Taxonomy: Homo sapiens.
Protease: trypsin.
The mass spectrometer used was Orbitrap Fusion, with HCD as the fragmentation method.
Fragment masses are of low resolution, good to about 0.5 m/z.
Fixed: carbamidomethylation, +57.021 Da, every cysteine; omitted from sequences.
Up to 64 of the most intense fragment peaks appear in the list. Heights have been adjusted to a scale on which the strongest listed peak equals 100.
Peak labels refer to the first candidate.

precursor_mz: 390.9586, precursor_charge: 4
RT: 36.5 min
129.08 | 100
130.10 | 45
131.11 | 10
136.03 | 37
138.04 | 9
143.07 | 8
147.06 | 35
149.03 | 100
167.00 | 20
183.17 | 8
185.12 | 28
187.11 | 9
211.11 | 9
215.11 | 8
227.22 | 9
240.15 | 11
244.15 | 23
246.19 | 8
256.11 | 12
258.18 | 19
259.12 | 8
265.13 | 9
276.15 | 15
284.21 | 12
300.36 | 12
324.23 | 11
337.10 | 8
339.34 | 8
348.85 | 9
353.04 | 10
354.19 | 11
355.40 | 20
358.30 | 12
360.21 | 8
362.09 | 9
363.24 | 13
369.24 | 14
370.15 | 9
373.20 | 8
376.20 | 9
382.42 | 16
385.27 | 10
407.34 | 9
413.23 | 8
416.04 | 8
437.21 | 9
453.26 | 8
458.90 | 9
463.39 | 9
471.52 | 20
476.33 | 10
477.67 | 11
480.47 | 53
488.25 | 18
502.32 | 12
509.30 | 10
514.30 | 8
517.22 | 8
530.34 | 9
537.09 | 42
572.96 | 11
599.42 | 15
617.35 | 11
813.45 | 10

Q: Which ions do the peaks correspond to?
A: {"y1 +Q": 147.06, "y4 +KNL": 502.32, "y9(2+)": 537.09, "b2 +EG": 187.11, "b3 +L": 300.36, "b5 +TS": 488.25, "b10(2+)": 530.34, "y1-18": 129.08}

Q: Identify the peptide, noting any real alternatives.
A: EGLTSIEEVTKNLQ
Reliability: 0.90

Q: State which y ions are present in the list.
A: y1, y4 and y9.

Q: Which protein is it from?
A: Plectin (PLEC, Q15149), residues 4050 to 4063.

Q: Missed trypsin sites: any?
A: Missed after K11; count 1.

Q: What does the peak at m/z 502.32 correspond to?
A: m/z 502.32 is assigned as y4, that is, the last 4 residues (KNLQ), charge 1+.